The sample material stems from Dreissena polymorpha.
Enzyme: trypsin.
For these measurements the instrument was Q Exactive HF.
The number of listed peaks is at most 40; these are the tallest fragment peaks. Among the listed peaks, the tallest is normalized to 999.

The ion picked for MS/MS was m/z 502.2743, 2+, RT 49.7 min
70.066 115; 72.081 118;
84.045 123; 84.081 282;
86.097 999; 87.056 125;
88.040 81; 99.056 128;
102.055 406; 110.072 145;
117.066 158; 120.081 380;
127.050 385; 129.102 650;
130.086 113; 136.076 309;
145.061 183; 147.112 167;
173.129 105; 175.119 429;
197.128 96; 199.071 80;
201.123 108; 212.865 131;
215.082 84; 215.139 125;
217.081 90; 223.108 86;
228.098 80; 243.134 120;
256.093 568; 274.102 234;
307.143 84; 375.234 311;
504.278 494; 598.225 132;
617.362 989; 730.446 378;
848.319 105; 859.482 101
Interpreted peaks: y1+ at 175.119, y3+ at 375.234, y4+ at 504.278, y5+ at 617.362, y6+ at 730.446, y7+ at 859.482, b2+ at 145.061, b3+ at 274.102, b2-H2O+ at 127.050, b3-H2O+ at 256.093, a2+ at 117.066, SI-CO internal at 173.129, SE-H2O internal at 199.071, SI internal at 201.123, EI-CO internal at 215.139, SE internal at 217.081, EI internal at 243.134, Imm-E-H2O at 84.045, Imm-L/I at 86.097, Imm-E at 102.055
Best hit: GSEILESIR
Estimated confidence: 99%
Other contenders: n/a
Molecular formula: C42H74N12O16 | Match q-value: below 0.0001 | Protein: Myosin motor domain-containing protein (DPMN_000729, A0A9D4MHX9) | Species: Dreissena polymorpha | Residues the ladder does not order: G1-S2, S7-I8